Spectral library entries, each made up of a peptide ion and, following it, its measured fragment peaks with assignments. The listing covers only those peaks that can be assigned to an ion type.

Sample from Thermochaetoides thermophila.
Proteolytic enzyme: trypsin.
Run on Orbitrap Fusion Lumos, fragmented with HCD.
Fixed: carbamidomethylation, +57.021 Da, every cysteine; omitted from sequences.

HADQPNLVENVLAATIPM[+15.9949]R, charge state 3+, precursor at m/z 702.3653
185.128 10 int LA
185.164 7 int LV-CO
186.123 8 int NV-CO
209.103 11 b2
212.102 8 int PN
213.159 6 int LV
214.118 7 int NV
215.139 5 int TI
216.097 7 int DQ-CO
229.118 13 int VE
244.093 17 int DQ
306.119 6 b3-H2O
325.187 7 int PNL
332.146 34 b6 2+
343.160 22 int VEN
355.209 19 y3-CH4SO
388.688 43 b7 2+
402.181 6 y3-NH3
419.206 39 y3
424.254 6 int PNLV
438.222 40 b8 2+
452.188 22 b4
468.293 8 y4-CH4SO
502.743 20 b9 2+
532.291 20 y4
559.765 11 b10 2+
569.341 31 y5-CH4SO
609.299 92 b11 2+
633.338 46 y5
640.377 43 y6-CH4SO
663.283 26 b6
704.375 61 y6
711.415 75 y7-CH4SO
758.360 7 b7-H2O
759.349 7 b7-NH3
775.413 100 y7
776.368 69 b7
824.499 62 y8-CH4SO
875.437 61 b8
888.496 71 y8
1004.478 29 b9
1037.606 10 y10-CH4SO
1038.604 11 y10-CH4SO isotope
1118.521 76 b10
1217.589 38 b11
How sure: 99%

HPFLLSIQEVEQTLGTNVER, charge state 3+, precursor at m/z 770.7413
229.117 8 int EV
235.118 18 b2
258.108 23 int QE
358.213 8 int PFL
371.194 9 int IQE
533.292 10 b9 2+
608.356 10 b5
618.320 13 y5
675.341 100 y6
677.375 9 b6-H2O
695.386 16 b6
788.425 48 y7
790.455 13 b7-H2O
808.469 13 b7
889.475 40 y8
999.520 11 y9-H2O
1000.500 7 y9-NH3
1017.534 25 y9
1047.562 14 b9-H2O
1065.573 32 b9
1128.558 12 y10-H2O
1146.576 29 y10
1164.643 21 b10
1245.650 11 y11
1293.685 14 b11
How sure: 99%

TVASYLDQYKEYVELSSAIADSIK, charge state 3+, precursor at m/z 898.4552
201.123 92 b2
229.118 18 int LD
272.159 31 b3
341.181 17 b4-H2O
347.230 30 y3
359.191 15 b4
462.256 33 y4
533.293 51 y5
646.377 43 y6
649.816 18 b11 2+
804.444 50 y8
891.477 100 y9
1004.566 40 y10
1133.602 63 y11
1247.118 25 y22 2+
1247.620 54 y22 2+ isotope
1298.626 24 b11
1395.736 22 y13
1461.703 28 b12
How sure: 99%